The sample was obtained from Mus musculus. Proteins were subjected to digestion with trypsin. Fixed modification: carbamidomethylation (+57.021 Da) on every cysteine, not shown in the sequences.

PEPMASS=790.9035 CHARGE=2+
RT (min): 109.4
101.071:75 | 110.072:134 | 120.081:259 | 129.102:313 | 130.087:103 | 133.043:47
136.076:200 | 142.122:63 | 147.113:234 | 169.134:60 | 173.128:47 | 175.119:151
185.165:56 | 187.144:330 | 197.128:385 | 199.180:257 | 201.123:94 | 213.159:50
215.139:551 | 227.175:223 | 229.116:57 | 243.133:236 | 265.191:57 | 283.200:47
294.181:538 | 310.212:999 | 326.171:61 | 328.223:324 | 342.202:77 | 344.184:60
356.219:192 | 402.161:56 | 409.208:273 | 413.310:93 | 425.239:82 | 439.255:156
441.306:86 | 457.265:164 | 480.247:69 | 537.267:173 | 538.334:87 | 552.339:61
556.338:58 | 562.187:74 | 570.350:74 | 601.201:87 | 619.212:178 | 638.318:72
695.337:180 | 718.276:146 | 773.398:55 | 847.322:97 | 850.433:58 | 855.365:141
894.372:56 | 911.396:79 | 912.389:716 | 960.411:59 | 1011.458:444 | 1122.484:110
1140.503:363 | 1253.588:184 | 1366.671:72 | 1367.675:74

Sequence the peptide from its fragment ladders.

Taking the precursor at m/z 790.9035 with its charge of 2+, we get a neutral mass of 1579.792 Da.

The y ladder begins at 19.018 (water plus a proton) and is read from the C-terminus:
y1 147.113: +128.095 = K
y2 294.181: +147.068 = F
y3 409.208: +115.027 = maybe D
y4 480.247: +71.039 = A
y5 537.267: +57.020 = G
y6 638.318: +101.051 = T
y7 695.337: +57.019 = G
y8 855.365: +160.028 = C(+57.02)
y9 912.389: +57.024 = G
y10 1011.458: +99.069 = V
y11 1140.503: +129.045 = E
y12 1253.588: +113.085 = L/I
y13 1366.671: +113.083 = L/I
Gap from the last y ion to MH+: 214.13 = possibly L/I + T (order not shown)

b series from the N-terminal end, starting value H+ (1.007):
b2 215.139: +214.132 = possibly L/I + T (order not shown)
b3 328.223: +113.084 = L/I
b4 441.306: +113.083 = L/I
b5 570.350: +129.044 = E

Partial sequence: {214.132}LLEVGCGTGA{115.027}FK. Each L may be isoleucine.

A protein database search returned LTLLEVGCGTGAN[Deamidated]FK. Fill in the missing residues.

Gap 214.132 -> LT (214.132)
Gap 115.027 -> N[Deamidated] (115.027)
Calculated mass 1579.792 Da; observed 1579.792 Da.

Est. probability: 99%
Peak assignments:
  147.113 y1
  294.181 y2
  409.208 y3
  480.247 y4
  537.267 y5
  638.318 y6
  695.337 y7
  855.365 y8
  912.389 y9
  1011.458 y10
  1140.503 y11
  1253.588 y12
  1366.671 y13
  215.139 b2
  328.223 b3
  441.306 b4
  570.350 b5
  129.102 y1-H2O
  130.087 y1-NH3
  894.372 y9-H2O
  1122.484 y11-H2O
  197.128 b2-H2O
  310.212 b3-H2O
  552.339 b5-H2O
  187.144 a2
  413.310 a4
  199.180 internal LL-CO
  201.123 internal EV-CO
  227.175 internal LL
  229.116 internal EV
  243.133 internal LE
  342.202 internal LEV
  356.219 internal LLE
  457.265 internal TLLE
  120.081 Imm-F
  133.043 Imm-C(cam)
  1367.675 y13 M+1